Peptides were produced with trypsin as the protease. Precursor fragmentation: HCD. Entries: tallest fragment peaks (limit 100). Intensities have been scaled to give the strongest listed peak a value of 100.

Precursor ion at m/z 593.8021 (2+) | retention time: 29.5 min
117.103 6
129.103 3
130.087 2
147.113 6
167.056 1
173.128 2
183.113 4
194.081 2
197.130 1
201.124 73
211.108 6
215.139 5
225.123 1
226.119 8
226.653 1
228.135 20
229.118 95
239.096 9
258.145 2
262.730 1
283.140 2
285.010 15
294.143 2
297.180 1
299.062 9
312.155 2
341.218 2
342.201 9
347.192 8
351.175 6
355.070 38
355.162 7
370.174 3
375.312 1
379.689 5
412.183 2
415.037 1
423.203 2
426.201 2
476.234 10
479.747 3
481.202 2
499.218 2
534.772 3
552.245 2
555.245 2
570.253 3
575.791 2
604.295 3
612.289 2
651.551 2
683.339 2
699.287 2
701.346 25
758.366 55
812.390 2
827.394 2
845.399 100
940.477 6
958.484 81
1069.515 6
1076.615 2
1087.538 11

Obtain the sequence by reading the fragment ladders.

Neutral mass 1185.590 Da (precursor m/z 593.8021, 2+).

Stepping through the y ions from the C-terminus, beginning from water plus a proton (19.018):
y1 147.113: +128.095 = K
y3 347.192: +200.079 = a gap consistent with A + E
y4 476.234: +129.042 = E
y5 604.295: +128.061 = Q
y6 701.346: +97.051 = P
y7 758.366: +57.020 = G
y8 845.399: +87.033 = S
y9 958.484: +113.085 = L/I
y10 1087.538: +129.054 = possibly E
Gap from the last y ion to MH+: 99.06 = V

b series (read from the N-terminus; start 1.007, a proton):
b2 229.118: +228.111 = a gap consistent with D + L/I, or E + V, or M + P
b3 342.201: +113.083 = L/I

So far the sequence reads V[129.054]LSGPQE[200.079]K, with masses in place of the unread parts. I and L are not distinguished.

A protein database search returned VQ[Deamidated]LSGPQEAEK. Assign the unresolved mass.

- Q[Deamidated]: calculated 129.043, observed 129.054
- AE: calculated 200.080, observed 200.079
Peptide mass: 1185.588 Da (calculated).

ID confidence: 0.99
What each peak is: 129.103 [y1-H2O], 130.087 [y1-NH3], 147.113 [y1], 201.124 [a2], 211.108 [b2-H2O], 226.119 [int(PQ)], 229.118 [b2], 258.145 [y2-H2O], 283.140 [int(GPQ)], 342.201 [b3], 347.192 [y3], 351.175 [y6^2+], 355.162 [int(PQE)], 370.174 [int(SGPQ)], 379.689 [y7^2+], 412.183 [int(GPQE)], 423.203 [y8^2+], 426.201 [int(PQEA)], 476.234 [y4], 479.747 [y9^2+], 555.245 [int(PQEAE)], 604.295 [y5], 683.339 [y6-H2O], 701.346 [y6], 758.366 [y7], 827.394 [y8-H2O], 845.399 [y8], 940.477 [y9-H2O], 958.484 [y9], 1069.515 [y10-H2O], 1087.538 [y10]